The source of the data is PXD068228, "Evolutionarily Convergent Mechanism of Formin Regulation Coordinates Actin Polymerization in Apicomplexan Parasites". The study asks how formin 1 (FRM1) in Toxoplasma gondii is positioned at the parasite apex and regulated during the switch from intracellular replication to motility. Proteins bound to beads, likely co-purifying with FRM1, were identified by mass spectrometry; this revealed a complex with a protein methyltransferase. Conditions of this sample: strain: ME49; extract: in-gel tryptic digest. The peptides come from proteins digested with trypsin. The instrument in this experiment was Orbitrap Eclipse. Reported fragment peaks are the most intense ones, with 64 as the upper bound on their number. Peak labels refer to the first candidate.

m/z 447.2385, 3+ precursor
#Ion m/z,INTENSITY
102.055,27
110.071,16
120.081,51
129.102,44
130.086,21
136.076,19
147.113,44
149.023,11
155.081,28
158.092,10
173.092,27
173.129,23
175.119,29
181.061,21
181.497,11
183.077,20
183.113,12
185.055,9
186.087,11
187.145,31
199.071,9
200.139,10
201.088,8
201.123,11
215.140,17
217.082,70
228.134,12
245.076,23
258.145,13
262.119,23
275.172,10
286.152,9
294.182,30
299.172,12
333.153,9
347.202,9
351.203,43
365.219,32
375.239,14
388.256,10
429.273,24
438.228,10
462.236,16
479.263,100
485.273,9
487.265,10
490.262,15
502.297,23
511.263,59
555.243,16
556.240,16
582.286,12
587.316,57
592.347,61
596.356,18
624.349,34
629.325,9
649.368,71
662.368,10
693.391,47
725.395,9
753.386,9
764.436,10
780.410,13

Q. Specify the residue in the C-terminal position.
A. R, arginine.

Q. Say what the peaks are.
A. 102.055: imm E; 158.092: y1-NH3; 175.119: y1; 286.152: b2; 375.239: y3; 490.262: y4; 511.263: b5; 587.316: y5; 596.356: a6; 624.349: b6; 725.395: a7; 753.386: b7

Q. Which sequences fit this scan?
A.
1. REPAGLEPDSLR, probability 0.99

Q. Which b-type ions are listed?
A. b2, b5, b6 and b7.

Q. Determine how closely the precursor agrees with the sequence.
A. Since the calculated m/z is 447.2370, the error works out to +3.3 ppm.

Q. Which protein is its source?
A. RNA recognition motif-containing protein (TGME49_320100, A0A125YP27), residues 132 to 143.